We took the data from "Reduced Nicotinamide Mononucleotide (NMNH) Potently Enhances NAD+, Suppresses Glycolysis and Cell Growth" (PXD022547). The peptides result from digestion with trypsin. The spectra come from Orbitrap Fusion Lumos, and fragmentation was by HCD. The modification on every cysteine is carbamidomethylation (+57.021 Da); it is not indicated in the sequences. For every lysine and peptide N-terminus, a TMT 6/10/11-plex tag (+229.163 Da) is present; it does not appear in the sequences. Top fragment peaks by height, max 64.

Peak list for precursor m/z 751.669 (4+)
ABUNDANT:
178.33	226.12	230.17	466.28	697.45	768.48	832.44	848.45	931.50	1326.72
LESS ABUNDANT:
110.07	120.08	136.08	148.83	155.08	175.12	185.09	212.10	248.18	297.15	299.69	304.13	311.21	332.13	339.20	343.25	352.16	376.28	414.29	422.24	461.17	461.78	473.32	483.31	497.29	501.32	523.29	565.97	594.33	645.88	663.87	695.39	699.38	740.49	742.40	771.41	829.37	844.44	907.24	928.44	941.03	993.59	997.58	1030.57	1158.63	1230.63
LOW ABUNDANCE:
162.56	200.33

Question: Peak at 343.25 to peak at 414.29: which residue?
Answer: The two peaks differ by 71.04; this matches alanine (A), residue mass 71.04.

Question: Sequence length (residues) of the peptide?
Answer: The peptide has 29 residues.

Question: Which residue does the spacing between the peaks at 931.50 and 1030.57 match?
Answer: The interval measures 99.07 and matches valine (V), residue mass 99.07.

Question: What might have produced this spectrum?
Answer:
* LASPVAPGALTTPGGSAPAQVVHTQPPPR: 0.99

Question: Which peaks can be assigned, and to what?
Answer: 175.12 y1, 466.28 y4, 594.33 y5, 695.39 y6, 832.44 y7, 931.50 y8, 1030.57 y9, 1158.63 y10, 1326.72 y12, 663.87 y12++, 699.38 y13++, 771.41 y15++, 848.45 y17++, 565.97 y17+++, 343.25 b1, 414.29 b2, 501.32 b3, 697.45 b5, 768.48 b6, 993.59 b9, 483.31 b3-H2O, 473.32 a3, 155.08 int. PG, 185.09 int. SP, 212.10 int. PGG, 226.12 int. QP, 297.15 int. PAQ, 339.20 int. PGAL, 422.24 int. PVAPG, 110.07 H immonium, 230.17 cleaved tag

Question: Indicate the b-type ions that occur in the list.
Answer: b1, b2, b3, b5, b6 and b9.

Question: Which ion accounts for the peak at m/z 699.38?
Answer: The m/z 699.38 peak is y13++, meaning the last 13 residues (APAQVVHTQPPPR), charge 2+.